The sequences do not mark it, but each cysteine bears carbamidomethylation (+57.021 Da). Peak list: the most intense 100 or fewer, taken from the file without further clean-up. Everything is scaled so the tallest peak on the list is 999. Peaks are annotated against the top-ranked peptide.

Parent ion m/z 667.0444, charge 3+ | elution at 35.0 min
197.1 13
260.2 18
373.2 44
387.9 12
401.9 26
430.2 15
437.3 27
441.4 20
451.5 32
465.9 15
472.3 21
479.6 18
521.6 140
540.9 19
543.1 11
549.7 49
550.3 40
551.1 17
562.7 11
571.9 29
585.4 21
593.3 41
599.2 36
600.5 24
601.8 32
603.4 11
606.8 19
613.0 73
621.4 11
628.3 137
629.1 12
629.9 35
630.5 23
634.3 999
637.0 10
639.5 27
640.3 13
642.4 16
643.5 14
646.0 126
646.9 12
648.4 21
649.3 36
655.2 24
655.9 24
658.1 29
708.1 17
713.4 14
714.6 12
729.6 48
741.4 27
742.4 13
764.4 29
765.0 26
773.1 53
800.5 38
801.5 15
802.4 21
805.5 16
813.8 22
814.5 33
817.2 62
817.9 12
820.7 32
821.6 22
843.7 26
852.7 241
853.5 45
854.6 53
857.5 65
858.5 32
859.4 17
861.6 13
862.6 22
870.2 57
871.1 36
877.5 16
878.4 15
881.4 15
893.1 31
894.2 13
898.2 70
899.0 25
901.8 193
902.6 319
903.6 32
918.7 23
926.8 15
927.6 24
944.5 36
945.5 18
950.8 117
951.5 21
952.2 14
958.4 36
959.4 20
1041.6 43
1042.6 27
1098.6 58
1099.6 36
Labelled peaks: 373.2 [y3], 472.3 [y4], 521.6 [y10++], 571.9 [b11++], 585.4 [y5], 628.3 [y18-H2O+++ or y18-NH3+++], 629.9 [y12++], 634.3 [y18+++], 741.4 [b7], 742.4 [b7 iso1], 764.4 [b15++], 800.5 [y7], 801.5 [y7 iso1], 852.7 [y16++], 857.5 [y8], 858.5 [y8 iso1], 901.8 [y17++], 944.5 [y9], 945.5 [y9 iso1], 950.8 [y18++], 958.4 [b9], 959.4 [b9 iso1], 1041.6 [y10], 1042.6 [y10 iso1], 1098.6 [y11], 1099.6 [y11 iso1]
Call: VPVAKM[+15.9949]VCGPSGSQLVLLK [almost certain, 99%]
Modifications: oxidation on M6
Precursor mass error: +5.4 ppm
Share of listed intensity explained: 52%
Cleavages seen: 12 of 18
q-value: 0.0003
Precursor neutral mass: 1998.111 Da
Residues whose order the peaks leave open: A4-V7, S13-Q14, L17-K19

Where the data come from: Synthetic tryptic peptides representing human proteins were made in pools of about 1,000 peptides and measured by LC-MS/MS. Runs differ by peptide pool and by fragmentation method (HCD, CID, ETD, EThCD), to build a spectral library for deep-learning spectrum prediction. Sample conditions: run type: standard; material: synthetic tryptic peptide pool. Setup: Orbitrap Fusion ETD, CID. The fragment scans are low resolution (about ±0.5 m/z). Material: synthetic peptides.